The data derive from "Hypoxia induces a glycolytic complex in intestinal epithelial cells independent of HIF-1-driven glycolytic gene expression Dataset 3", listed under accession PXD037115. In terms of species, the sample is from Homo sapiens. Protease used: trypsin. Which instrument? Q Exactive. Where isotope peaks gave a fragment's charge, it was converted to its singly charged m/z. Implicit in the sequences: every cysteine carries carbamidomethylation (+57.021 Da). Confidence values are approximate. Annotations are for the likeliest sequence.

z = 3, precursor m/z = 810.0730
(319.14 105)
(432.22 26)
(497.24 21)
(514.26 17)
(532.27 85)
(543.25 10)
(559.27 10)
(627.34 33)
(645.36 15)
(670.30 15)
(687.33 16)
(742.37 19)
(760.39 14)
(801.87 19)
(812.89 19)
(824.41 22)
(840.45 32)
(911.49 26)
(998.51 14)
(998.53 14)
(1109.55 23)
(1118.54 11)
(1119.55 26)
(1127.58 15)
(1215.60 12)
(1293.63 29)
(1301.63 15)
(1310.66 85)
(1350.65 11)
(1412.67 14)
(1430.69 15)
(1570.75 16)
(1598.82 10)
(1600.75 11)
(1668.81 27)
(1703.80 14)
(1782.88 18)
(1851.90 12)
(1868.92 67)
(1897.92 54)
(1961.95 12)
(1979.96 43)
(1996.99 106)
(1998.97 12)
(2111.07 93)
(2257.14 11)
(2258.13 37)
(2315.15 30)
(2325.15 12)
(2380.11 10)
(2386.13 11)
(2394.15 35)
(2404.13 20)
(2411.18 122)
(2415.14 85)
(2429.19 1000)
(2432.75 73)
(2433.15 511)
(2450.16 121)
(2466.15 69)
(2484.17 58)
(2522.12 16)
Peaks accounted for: no ion series assigned
Interpretation: not identified
Measured neutral mass: 2427.197 Da